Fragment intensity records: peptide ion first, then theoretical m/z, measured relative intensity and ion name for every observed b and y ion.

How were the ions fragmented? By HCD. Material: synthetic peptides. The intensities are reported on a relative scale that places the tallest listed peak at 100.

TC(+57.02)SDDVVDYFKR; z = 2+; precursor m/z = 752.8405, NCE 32
1243.595; 100 [y10]
827.441; 67 [y6]
262.086; 60 [b2]
613.346; 47 [y4]
728.373; 41 [y5]
926.509; 34 [y7]
1041.536; 30 [y8]
1156.563; 29 [y9]
175.119; 27 [y1]
702.317; 15 [y11++]
579.172; 15 [b5]
450.282; 11 [y3]
303.214; 9 [y2]
349.118; 7 [b3]
622.301; 6 [y10++]
464.145; 6 [b4]
678.240; 5 [b6]
521.272; 3 [y8++]
777.308; 2 [b7]
1403.626; 1 [y11]
414.224; 1 [y6++]
578.785; 1 [y9++]
463.758; 1 [y7++]

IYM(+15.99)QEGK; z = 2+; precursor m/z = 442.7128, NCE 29
771.334; 100 [y6]
608.271; 69 [y5]
147.113; 25 [y1]
386.171; 15 [y6++]
461.235; 13 [y4]

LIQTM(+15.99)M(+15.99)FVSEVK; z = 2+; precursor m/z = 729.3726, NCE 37
462.256; 100 [y4]
246.181; 90 [y2]
147.113; 78 [y1]
227.175; 44 [b2]
561.324; 37 [y5]
708.393; 31 [y6]
355.234; 17 [b3]
375.224; 14 [y3]
855.428; 14 [y7]
1002.463; 5 [y8]
456.282; 4 [b4]
501.735; 3 [y8++]
603.317; 3 [b5]
552.259; 2 [y9++]
750.352; 2 [b6]
996.489; 2 [b8]
428.218; 1 [y7++]
897.421; 1 [b7]
1231.570; 1 [y10]

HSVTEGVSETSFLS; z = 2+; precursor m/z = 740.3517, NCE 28
710.347; 100 [b7]
1261.570; 71 [b12]
219.134; 55 [y2]
1114.501; 48 [b11]
514.238; 36 [b10++]
926.421; 31 [b9]
797.379; 22 [b8]
1027.469; 21 [b10]
355.677; 21 [b7++]
554.257; 17 [b5]
611.278; 13 [b6]
463.714; 11 [b9++]
399.193; 9 [b8++]
366.202; 9 [y3]
225.098; 7 [b2]
425.214; 6 [b4]
324.167; 6 [b3]
110.071; 5 [Imm-H]
770.357; 5 [y7]
557.754; 4 [b11++]
453.234; 3 [y4]
106.050; 2 [y1]

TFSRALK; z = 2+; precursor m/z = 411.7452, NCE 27
147.113; 100 [y1]
563.294; 64 [b5]
676.378; 46 [b6]
260.197; 15 [y2]

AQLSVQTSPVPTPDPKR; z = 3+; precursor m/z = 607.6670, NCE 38
400.267; 100 [y3]
810.447; 75 [y7]
200.103; 50 [b2]
612.346; 32 [y5]
811.449; 28 [y15++]
1006.568; 27 [y9]
175.119; 15 [y1]
1093.600; 9 [y10]
313.187; 8 [b3]
306.677; 8 [y5++]
1194.648; 7 [y11]
405.727; 6 [y7++]
713.394; 5 [y6]
909.515; 4 [y8]
499.287; 4 [b5]
400.219; 4 [b4]
515.294; 2 [y4]
357.201; 2 [y6++]
627.346; 2 [b6]
815.426; 1 [b8]
455.261; 1 [y8++]
503.788; 1 [y9++]
303.214; 1 [y2]
547.304; 1 [y10++]
200.637; 1 [y3++]
711.391; 1 [y13++]
1322.706; 1 [y12]